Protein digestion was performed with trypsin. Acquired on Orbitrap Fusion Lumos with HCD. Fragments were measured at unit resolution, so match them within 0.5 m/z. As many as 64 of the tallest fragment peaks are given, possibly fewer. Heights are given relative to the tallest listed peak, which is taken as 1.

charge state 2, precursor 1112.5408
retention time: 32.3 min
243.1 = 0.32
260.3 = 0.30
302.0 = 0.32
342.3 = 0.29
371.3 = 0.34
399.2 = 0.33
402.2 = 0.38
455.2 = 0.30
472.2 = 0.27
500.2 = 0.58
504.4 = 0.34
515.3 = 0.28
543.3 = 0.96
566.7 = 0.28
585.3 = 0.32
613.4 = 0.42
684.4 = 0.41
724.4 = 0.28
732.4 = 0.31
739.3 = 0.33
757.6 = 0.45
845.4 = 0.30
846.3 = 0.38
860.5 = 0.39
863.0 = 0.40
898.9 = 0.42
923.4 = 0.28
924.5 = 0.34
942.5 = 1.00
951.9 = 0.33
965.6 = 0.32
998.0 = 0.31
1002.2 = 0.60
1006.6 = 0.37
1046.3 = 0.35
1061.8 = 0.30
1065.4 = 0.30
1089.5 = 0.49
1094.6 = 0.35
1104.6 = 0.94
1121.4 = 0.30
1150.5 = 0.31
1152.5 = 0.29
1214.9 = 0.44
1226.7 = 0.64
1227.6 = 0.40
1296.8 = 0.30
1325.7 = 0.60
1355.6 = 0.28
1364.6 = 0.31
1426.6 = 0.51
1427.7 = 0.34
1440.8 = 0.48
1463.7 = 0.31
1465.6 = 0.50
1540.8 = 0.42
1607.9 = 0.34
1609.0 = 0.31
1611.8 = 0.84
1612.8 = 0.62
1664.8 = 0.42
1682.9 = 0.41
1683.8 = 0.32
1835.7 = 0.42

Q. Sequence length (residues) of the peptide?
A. Residue count: 21.

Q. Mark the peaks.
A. 260.3 is y2 +LK, 504.4 is y4 +DE, 732.4 is y6 +DI, 860.5 is y8 +GA, 1089.5 is y10 +ND, 1226.7 is y11 +H, 1355.6 is y12 +E, 1426.6 is y13 +A, 1540.8 is y14 +N, 1611.8 is y15 +A, 863.0 is y16²⁺ +I, 1006.6 is y19²⁺ +ESA, 342.3 is b3 +VLE, 500.2 is b5 +SA, 613.4 is b6 +I, 684.4 is b7 +A, 1364.6 is b13, 1835.7 is b18, 472.2 is a5, 1227.6 is y11+i, 1427.7 is y13+i, 1612.8 is y15+i

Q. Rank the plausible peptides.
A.
* VLESAIANAEHNDGADIDELK (confident)

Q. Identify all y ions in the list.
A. y2, y4, y6, y8, y10, y11, y12, y13, y14, y15, y16 and y19.

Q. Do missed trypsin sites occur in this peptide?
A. Missed cleavages: none.

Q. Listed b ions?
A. b3, b5, b6, b7, b13 and b18.

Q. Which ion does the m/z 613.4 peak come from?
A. m/z 613.4: b6, the first 6 residues (VLESAI), charge 1+.